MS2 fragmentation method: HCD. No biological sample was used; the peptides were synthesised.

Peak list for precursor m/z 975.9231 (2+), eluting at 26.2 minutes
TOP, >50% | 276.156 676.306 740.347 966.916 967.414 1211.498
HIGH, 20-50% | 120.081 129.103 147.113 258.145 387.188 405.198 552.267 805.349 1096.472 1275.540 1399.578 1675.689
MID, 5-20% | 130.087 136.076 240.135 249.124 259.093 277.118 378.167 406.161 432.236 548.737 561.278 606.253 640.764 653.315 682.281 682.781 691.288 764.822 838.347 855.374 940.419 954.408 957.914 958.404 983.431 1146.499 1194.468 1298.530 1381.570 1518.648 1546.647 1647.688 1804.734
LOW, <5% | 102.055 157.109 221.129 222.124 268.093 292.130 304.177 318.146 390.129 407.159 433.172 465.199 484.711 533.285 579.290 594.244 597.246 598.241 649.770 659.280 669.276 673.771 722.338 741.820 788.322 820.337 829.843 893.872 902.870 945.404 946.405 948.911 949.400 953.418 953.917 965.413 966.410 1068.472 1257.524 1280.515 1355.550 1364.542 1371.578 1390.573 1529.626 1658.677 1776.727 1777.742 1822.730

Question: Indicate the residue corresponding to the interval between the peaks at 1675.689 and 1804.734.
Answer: The distance between the peaks is 129.045, which fits the residue mass of glutamate (E), 129.043.

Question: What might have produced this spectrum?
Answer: RFQEDEYQDSTFEEK
How sure: firm, 99%
Other contenders: n/a

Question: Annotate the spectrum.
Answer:
147.113	y1
276.156	y2
405.198	y3
552.267	y4
653.315	y5
740.347	y6
855.374	y7
983.431	y8
1146.499	y9
1275.540	y10
1390.573	y11
304.177	b2
432.236	b3
561.278	b4
676.306	b5
805.349	b6
484.711	b7^2
1096.472	b8
548.737	b8^2
1211.498	b9
606.253	b9^2
1298.530	b10
649.770	b10^2
1399.578	b11
1546.647	b12
1675.689	b13
838.347	b13^2
1804.734	b14
902.870	b14^2
129.103	y1-H2O
130.087	y1-NH3
258.145	y2-H2O
387.188	y3-H2O
722.338	y6-H2O
966.410	y8-NH3
1257.524	y10-H2O
1776.727	y14-H2O
659.280	b5-NH3
788.322	b6-NH3
1194.468	b9-NH3
597.246	b9-H2O^2
1280.515	b10-H2O
640.764	b10-H2O^2
1381.570	b11-H2O
691.288	b11-H2O^2
1529.626	b12-NH3
764.822	b12-H2O^2
1658.677	b13-NH3
893.872	b14-H2O^2
533.285	a4
1068.472	a8
1371.578	a11
1518.648	a12
1647.688	a13
966.916	p-H2O^2
967.414	p-NH3^2
221.129	internal-TF-CO
249.124	internal-TF
259.093	internal-EE
277.118	internal-FE
292.130	internal-YQ
378.167	internal-TFE
406.161	internal-FEE
407.159	internal-YQD
465.199	internal-STFE
102.055	imm E
120.081	imm F
136.076	imm Y
1777.742	y14-H2O 13C

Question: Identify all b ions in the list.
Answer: b2, b3, b4, b5, b6, b7, b8, b9, b10, b11, b12, b13 and b14.

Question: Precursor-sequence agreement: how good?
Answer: Against the calculated m/z of 975.9212, the error is +1.9 ppm.